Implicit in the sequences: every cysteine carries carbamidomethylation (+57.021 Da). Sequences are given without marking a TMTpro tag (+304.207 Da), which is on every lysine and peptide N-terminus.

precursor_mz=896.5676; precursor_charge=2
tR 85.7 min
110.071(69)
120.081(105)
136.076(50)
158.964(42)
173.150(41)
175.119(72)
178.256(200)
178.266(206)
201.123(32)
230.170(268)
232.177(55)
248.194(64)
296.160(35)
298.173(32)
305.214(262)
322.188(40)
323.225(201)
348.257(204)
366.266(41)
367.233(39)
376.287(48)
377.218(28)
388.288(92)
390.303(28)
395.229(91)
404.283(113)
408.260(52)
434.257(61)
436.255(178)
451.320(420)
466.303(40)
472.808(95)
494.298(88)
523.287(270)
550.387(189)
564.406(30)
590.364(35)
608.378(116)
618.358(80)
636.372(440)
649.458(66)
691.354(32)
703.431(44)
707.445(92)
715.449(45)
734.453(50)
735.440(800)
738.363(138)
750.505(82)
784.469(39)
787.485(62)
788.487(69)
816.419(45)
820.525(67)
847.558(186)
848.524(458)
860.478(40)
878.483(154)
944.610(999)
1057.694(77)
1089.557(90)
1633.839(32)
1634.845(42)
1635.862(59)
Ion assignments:
y1 451.320
y2 550.387
y3 649.458
y4 750.505
y5 847.558
y6 944.610
y6^2 472.808
y7 1057.694
b1 436.255
b2 523.287
b3 636.372
b4 735.440
b5 848.524
b3-H2O 618.358
a1 408.260
a3 608.378
a4 707.445
a5 820.525
int. SL 201.123
int. PPT 296.160
int. PPTV 395.229
int. PPTVV 494.298
whole tag 305.214
Possible identities: {"MSLVLPPTVVK": 0.99}
Molecular formula: C71[13C]14H148N14[15N]4O20S
Monoisotopic mass: 1791.1189 Da
Intensity explained: 62%
Bonds covered: 10 of 10
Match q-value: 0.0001
Observed mass: 1791.121 Da
Order not shown by the fragments: none

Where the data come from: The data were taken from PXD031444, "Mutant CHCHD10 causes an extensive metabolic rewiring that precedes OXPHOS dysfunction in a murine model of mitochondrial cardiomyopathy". The specimen is from Mus musculus. Protein digestion was performed with trypsin. Run on Orbitrap Fusion Lumos, fragmented with HCD.